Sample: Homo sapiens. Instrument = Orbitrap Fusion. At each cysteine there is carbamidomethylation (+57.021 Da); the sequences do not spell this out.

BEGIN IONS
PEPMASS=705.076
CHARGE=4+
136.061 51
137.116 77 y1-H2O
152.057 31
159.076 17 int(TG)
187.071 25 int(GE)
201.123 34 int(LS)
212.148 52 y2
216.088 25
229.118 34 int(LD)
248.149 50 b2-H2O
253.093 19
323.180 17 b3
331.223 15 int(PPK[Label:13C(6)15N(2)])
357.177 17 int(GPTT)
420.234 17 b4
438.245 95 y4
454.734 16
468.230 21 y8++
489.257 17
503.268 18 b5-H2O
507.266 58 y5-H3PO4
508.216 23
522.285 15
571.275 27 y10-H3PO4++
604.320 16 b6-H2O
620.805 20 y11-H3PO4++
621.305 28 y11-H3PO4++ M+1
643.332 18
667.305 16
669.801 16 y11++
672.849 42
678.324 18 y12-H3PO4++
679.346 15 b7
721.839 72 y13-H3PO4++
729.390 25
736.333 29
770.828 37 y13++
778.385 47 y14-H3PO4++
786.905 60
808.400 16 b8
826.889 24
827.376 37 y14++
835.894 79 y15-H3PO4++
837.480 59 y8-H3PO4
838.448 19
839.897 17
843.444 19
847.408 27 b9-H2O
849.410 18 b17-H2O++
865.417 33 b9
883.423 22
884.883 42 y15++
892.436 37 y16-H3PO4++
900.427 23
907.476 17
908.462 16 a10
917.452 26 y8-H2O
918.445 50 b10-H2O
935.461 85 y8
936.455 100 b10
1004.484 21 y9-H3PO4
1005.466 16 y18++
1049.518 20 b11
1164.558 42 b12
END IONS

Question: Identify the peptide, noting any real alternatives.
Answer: EK[Label:13C(6)15N(2)]GPTTGEGALDLSDVHS[Phospho]PPK[Label:13C(6)15N(2)]S[Phospho]PEGK[Label:13C(6)15N(2)]
Confidence: confident
Close rivals: -